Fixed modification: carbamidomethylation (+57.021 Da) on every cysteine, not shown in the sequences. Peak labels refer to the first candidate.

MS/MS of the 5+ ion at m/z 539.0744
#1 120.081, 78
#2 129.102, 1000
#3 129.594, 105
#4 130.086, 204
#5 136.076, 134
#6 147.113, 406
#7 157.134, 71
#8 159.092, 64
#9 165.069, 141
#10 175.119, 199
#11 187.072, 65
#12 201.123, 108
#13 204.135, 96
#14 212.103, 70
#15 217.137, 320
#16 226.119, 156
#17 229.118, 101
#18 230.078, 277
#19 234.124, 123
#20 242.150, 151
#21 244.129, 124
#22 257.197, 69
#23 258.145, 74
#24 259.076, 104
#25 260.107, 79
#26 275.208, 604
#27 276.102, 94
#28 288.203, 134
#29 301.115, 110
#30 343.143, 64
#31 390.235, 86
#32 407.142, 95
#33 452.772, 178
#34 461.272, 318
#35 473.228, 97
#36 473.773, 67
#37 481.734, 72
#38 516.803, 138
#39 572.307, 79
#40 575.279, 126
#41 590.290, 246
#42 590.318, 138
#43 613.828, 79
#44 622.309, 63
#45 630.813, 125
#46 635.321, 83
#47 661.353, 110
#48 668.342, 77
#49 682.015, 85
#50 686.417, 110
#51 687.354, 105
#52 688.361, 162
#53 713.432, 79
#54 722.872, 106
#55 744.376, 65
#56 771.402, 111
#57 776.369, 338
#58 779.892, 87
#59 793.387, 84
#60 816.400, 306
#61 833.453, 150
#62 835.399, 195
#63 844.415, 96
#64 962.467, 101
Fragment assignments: [(147.113, "y1 +K"), (275.208, "y2 +K"), (390.235, "y3 +D"), (461.272, "y4 +A"), (590.318, "y5 +E"), (661.353, "y6 +A"), (630.813, "y11++"), (687.354, "y12++ +L"), (722.872, "y13++ +A"), (779.892, "y14++ +N"), (844.415, "y15++ +E"), (682.015, "y18+++ +LDK"), (276.102, "b2 +M[Oxidation]Q"), (407.142, "b3 +M"), (129.102, "y1-H2O"), (130.086, "y1-NH3"), (257.197, "y2-H2O"), (129.594, "y2-NH3++"), (572.307, "y5-H2O"), (771.402, "y7-H2O"), (212.103, "b2-CH4SO"), (259.076, "b2-NH3"), (343.143, "b3-CH4SO")]
Peptide matches: {"M[Oxidation]QMLKLDKENALDRAEQAEADKK": 0.45, "M[Oxidation]QMLKLDKENAIDRAEQAEADKK": 0.45, "MQM[Oxidation]LKLDKENALDRAEQAEADKK": 0.10}

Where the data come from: Sample species: Homo sapiens. The sample: clinical group: histologically normal; time: fetal; material: heart; extract: basic reversed-phase peptide fractionation; method: basic reversed-phase fractionation, LTQ Orbitrap Elite; fraction: 14. The sample was digested using trypsin. Frag. method: HCD.